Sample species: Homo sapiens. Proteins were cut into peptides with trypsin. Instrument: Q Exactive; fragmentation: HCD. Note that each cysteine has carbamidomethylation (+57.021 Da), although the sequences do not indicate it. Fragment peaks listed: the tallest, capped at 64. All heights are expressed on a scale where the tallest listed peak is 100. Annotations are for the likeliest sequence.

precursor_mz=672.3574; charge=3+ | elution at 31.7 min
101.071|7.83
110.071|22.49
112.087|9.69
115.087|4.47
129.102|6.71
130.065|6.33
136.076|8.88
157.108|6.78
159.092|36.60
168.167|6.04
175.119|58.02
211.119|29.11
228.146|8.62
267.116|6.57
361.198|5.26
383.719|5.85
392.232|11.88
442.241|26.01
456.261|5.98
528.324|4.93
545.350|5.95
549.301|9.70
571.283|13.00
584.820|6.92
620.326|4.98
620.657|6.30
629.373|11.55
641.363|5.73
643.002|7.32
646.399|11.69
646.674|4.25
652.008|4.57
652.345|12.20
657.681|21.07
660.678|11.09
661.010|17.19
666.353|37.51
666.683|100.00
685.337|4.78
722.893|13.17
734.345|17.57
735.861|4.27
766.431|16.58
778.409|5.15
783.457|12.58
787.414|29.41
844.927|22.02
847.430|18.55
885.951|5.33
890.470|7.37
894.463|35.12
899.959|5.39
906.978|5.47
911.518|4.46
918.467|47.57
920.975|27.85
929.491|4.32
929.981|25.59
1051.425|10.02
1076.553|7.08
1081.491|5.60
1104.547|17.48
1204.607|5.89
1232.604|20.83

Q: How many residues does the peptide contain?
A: Number of residues: 16.

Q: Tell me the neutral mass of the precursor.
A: Multiplying (m/z − 1.00728) by 3 gives a neutral mass of 2014.050 Da.

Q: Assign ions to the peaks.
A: 175.119: y1, 545.350: y4, 646.399: y5, 783.457: y6, 392.232: y6(2+), 911.518: y7, 456.261: y7(2+), 549.301: y8(2+), 584.820: y9(2+), 641.363: y10(2+), 722.893: y11(2+), 787.414: y12(2+), 844.927: y13(2+), 894.463: y14(2+), 228.146: b2, 442.241: b4, 571.283: b5, 734.345: b6, 847.430: b7, 918.467: b8, 1104.547: b9, 1232.604: b10, 685.337: b11(2+), 735.861: b12(2+), 920.975: b15(2+), 157.108: y1-H2O, 528.324: y4-NH3, 629.373: y5-NH3, 766.431: y6-NH3, 383.719: y6-NH3(2+), 778.409: y12-H2O(2+), 885.951: y14-NH3(2+), 211.119: b2-NH3, 890.470: a8, 1076.553: a9, 1204.607: a10, 666.353: precursor-H2O(3+), 666.683: precursor-NH3(3+), 101.071: Imm-Q, 110.071: Imm-H, 112.087: Imm-R-NH3, 136.076: Imm-Y, 159.092: Imm-W

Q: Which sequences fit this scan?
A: {"ARVDEYLAWQHTTLRR": "99%"}

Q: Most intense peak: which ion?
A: What appears at m/z 666.683 is precursor-NH3(3+), namely the whole peptide after loss of ammonia.

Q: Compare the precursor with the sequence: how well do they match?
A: Compared with the calculated m/z (672.3572), the error amounts to +0.3 ppm.